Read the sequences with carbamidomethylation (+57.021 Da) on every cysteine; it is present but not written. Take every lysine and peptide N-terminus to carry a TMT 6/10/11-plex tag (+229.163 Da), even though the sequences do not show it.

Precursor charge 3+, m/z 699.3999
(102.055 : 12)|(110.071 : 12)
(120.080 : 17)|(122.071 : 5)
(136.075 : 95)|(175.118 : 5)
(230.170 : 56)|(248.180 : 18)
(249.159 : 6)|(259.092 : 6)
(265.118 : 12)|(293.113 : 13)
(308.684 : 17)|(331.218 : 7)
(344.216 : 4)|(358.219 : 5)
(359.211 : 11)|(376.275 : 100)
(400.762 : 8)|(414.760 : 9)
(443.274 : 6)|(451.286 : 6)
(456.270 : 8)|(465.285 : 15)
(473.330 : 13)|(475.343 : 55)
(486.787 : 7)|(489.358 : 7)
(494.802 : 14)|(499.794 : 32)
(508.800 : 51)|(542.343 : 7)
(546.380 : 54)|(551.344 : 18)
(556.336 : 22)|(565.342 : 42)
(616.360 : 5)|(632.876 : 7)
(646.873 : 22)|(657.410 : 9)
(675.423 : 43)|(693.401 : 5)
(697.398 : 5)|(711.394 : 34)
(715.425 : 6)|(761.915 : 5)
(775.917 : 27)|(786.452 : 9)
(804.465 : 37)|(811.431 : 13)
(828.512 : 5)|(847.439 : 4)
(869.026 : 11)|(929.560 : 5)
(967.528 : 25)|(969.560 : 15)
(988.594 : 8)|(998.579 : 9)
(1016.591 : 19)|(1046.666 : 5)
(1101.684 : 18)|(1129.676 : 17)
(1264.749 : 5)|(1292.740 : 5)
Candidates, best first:
1) RTEVLTSLYEEAVK, probability 0.90
Modifications: only the fixed ones
Formula: C88[13C]8H160N20[15N]2O29
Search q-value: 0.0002
Source protein: Alpha-2-macroglobulin (A2M, Q7SIH1)
Location: 1200-1213
Peak assignments:
102.055,E immonium
136.075,Y immonium
230.170,tag ion
259.092,internal EE
265.118,internal YE-CO
293.113,internal YE
308.684,b3²⁺
358.219,b4²⁺
376.275,y1
414.760,b5²⁺
465.285,b6²⁺
475.343,y2
499.794,b7-H2O²⁺
508.800,b7²⁺
546.380,y3
556.336,b8-H2O²⁺
565.342,b8²⁺
616.360,b3
646.873,b9²⁺
657.410,y4-H2O
675.423,y4
693.401,precursor-H2O³⁺
711.394,b10²⁺
715.425,b4
775.917,b11²⁺
786.452,y5-H2O
804.465,y5
811.431,b12²⁺
828.512,b5
929.560,b6
967.528,y6
988.594,a7
998.579,b7-H2O
1016.591,b7
1101.684,a8
1129.676,b8
1264.749,a9
1292.740,b9

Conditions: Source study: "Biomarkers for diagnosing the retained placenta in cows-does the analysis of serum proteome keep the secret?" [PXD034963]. Source species: Bos taurus. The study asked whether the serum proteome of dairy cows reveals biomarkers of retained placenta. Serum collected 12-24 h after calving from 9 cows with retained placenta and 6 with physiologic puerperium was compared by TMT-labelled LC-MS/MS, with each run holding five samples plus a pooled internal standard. The sample: material: serum; time: 12-24 h after calving; mixed groups: retained placenta and physiologic puerperium samples plus pooled internal standard. Peptides were produced with trypsin as the protease. MS/MS acquired on Q Exactive.